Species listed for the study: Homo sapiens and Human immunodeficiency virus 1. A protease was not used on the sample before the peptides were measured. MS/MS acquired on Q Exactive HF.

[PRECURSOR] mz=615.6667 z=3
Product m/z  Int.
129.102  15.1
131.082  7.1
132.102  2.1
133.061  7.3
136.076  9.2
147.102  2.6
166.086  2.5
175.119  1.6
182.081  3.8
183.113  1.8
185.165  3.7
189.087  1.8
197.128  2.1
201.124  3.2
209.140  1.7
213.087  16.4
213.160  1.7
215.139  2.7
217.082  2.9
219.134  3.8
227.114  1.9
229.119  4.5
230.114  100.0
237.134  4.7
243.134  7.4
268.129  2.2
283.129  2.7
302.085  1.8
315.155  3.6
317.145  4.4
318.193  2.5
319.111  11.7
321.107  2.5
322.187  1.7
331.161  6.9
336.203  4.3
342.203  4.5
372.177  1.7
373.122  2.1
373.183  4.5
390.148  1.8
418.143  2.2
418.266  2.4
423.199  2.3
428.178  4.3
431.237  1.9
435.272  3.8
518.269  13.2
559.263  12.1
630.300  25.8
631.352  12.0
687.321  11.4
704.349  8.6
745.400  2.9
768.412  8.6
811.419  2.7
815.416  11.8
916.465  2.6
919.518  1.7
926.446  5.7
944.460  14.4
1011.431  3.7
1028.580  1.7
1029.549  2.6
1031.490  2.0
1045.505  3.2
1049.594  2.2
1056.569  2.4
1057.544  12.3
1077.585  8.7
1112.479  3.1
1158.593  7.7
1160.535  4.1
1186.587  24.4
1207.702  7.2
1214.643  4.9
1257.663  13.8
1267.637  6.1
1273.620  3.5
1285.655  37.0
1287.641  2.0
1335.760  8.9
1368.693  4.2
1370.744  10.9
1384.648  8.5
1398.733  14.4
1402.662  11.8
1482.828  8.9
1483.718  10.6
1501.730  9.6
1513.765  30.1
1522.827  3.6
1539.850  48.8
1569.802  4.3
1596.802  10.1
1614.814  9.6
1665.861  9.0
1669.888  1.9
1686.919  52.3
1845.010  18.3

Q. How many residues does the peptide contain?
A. The peptide is 17 residues long.

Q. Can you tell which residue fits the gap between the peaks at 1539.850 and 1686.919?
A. The peaks are 147.069 apart, matching phenylalanine (F) with residue mass 147.068.

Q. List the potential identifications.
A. SAFGFQGRLLHLSAGQR - 99%

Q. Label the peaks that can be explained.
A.
* 131.08 = a2
* 175.12 = y1
* 431.24 = y4
* 518.27 = y5
* 631.35 = y6
* 768.41 = y7
* 1049.59 = a10
* 1077.59 = b10
* 1207.70 = y11
* 1214.64 = b11
* 1335.76 = y12
* 1482.83 = y13
* 1522.83 = y14-NH3
* 1539.85 = y14
* 1669.89 = y15-NH3
* 1686.92 = y15
Probably mixed in: SREWAGKELEVIDTPN, charge 3, m/z 615.31; its peaks: y1 133.06, y2 230.11, y3 331.16, b3 373.18, b4 559.26, b5 630.30, b6 687.32, b7 815.42, b8 944.46, b9 1057.54, b10 1186.59, b11 1285.66, b12 1398.73, b13 1513.77, b14 1614.81